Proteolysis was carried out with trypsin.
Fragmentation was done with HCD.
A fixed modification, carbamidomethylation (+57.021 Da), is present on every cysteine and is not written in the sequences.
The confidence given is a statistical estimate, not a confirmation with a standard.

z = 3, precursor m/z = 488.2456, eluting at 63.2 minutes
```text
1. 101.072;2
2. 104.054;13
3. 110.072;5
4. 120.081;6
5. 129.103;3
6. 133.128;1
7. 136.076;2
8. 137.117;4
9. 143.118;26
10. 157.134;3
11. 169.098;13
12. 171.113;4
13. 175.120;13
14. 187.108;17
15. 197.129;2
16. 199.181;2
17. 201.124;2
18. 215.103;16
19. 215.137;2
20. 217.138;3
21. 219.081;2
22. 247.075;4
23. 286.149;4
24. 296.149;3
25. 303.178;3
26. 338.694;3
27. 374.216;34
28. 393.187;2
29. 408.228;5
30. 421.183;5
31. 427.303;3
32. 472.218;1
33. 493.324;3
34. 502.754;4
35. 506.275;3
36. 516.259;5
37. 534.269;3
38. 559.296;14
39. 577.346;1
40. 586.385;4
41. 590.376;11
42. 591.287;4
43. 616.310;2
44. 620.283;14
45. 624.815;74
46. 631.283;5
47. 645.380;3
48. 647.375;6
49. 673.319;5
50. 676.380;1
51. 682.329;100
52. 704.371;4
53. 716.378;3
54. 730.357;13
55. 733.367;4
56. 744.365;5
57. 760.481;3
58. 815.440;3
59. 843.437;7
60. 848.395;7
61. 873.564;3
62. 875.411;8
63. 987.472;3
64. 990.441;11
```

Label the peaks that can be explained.
imm(Q) at 101.072; imm(M) at 104.054; y1 at 175.120; a2 at 187.108; b2 at 215.103; internal-DM-CO at 219.081; internal-DM at 247.075; y2-NH3 at 286.149; y2 at 303.178; y3 at 374.216; y4-NH3 at 472.218; y8++ at 502.754; internal-DMLR at 516.259; y9++ at 559.296; y5 at 620.283; y10++ at 624.815; y11-H2O++ at 673.319; y11++ at 682.329; b6 at 730.357; y6 at 733.367; b7 at 843.437; y7 at 848.395; y8-NH3 at 987.472

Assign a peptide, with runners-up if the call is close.
#1 VDMLRDIMDAQR - firm, 99%